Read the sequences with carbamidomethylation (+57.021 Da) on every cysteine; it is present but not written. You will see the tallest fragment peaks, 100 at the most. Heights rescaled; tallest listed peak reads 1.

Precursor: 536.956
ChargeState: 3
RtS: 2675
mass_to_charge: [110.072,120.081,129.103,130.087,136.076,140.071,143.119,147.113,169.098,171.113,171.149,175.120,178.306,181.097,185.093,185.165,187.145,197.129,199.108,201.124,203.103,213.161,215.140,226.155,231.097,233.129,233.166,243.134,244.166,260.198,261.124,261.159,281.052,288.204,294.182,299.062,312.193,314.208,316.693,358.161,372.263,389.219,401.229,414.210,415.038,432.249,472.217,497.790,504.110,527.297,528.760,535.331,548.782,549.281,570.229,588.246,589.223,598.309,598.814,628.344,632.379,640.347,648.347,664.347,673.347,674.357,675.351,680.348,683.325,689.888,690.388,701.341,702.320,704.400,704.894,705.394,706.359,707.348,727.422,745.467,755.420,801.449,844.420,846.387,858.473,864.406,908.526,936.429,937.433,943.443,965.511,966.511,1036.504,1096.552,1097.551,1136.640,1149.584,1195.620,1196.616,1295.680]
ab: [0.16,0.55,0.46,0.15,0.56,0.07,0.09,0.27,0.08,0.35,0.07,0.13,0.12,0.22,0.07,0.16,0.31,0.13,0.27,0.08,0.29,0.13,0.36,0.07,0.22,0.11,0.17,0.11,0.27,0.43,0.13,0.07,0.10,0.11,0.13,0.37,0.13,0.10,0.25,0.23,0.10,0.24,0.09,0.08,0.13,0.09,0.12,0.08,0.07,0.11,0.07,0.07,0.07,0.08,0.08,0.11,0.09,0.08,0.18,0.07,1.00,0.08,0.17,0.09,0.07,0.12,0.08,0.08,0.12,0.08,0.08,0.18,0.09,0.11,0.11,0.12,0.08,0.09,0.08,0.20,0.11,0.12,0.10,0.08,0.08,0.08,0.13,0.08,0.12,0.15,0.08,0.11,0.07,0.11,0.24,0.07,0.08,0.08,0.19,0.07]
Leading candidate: TELEDLYLPYKPK
Reliability: firm, 99%
Other candidates: none found
Modifications: none
Chemical formula: C76H117N15O23
Calculated monoisotopic mass: 1607.8447 Da
Backbone bonds with an ion: 10 of 12
Neutral mass: 1607.846 Da
Assigned peaks:
- y5+, 632.38
- immonium Y, 136.08
- y1-H2O+, 129.10
- a2+, 203.10
- y2+, 244.17
- y1+, 147.11
- y5++, 316.69
- internal PYK, 389.22
- internal LED, 358.16
- b2+, 231.10
- y6+, 745.47
- b6+, 701.34
- y1-NH3+, 130.09
- y7+, 908.53
- b6-H2O+, 683.33
- b11-H2O++, 674.36
- b5+, 588.25
- y3+, 372.26
- y11++ iso1, 690.39
- b7+, 864.41
- b7-H2O+, 846.39
- y11++, 689.89
- y4+, 535.33
- a6+, 673.35
- y9+, 1136.64
- y2-H2O+, 226.16

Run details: Digestion of the proteins employed trypsin. Fragment spectra were generated by HCD and measured on Orbitrap Fusion Lumos.